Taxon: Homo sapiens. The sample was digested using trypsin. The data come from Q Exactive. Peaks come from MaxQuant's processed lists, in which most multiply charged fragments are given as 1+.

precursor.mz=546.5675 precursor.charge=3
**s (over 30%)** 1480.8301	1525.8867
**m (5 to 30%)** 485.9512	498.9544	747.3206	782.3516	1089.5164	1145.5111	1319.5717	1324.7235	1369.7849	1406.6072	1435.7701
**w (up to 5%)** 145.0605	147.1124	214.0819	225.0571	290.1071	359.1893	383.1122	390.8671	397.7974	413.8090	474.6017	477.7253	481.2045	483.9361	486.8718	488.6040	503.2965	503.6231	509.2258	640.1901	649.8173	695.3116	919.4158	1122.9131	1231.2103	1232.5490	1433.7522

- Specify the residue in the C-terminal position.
  Residue: lysine (K).

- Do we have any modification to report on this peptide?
  Modifications to report: none.

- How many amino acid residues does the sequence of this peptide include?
  It contains 17 residues.

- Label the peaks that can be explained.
  y1 at 147.1124; y7 at 695.3116; y8 at 782.3516; y9 at 919.4158; y11 at 1145.5111; y12 at 1232.5490; y13 at 1319.5717; y14 at 1406.6072; y15^2 at 747.3206; b2 at 145.0605; b3-18 at 214.0819

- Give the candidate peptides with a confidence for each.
  1. GSSSSSPEHSASSDSTK (prob. 0.99)

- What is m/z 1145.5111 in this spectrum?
  m/z 1145.5111 = y11; the last 11 residues (PEHSASSDSTK), charge 1+.

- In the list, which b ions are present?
  b2.

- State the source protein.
  Ubiquitin carboxyl-terminal hydrolase 36 (USP36, Q9P275), residues 609 to 625.

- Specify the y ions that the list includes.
  y1, y7, y8, y9, y11, y12, y13, y14 and y15.